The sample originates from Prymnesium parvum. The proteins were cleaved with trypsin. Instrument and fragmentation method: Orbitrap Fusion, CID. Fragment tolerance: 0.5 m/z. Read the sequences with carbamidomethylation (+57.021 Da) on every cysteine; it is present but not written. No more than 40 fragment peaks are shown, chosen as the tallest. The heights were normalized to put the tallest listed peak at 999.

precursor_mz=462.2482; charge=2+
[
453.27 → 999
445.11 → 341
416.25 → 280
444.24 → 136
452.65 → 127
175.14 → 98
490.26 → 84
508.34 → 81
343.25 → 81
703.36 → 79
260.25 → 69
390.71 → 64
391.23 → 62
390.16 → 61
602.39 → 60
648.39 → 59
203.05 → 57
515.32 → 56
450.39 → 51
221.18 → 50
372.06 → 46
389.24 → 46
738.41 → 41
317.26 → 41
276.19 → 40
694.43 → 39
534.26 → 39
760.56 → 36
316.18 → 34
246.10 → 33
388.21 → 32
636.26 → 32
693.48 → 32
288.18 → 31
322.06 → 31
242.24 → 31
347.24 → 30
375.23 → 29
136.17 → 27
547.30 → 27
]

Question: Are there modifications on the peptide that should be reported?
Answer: No modification to report.

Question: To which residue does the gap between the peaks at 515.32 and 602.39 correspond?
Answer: A residue mass of 87.03, that of serine (S), matches the observed gap of 87.07.

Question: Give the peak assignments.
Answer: 175.14 -> y1 +R | 288.18 -> y2 +I | 416.25 -> y4 +GA | 515.32 -> y5 +V | 602.39 -> y6 +S | 703.36 -> y7 +T | 760.56 -> y8 +G | 221.18 -> b2 +YG | 508.34 -> b5 +TSV | 636.26 -> b7 +GA | 343.25 -> y7-H2O++ | 203.05 -> b2-H2O | 391.23 -> b4-H2O | 490.26 -> b5-H2O | 547.30 -> b6-H2O | 453.27 -> precursor-H2O++

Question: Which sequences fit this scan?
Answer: YGTSVGAIR
How sure: 99%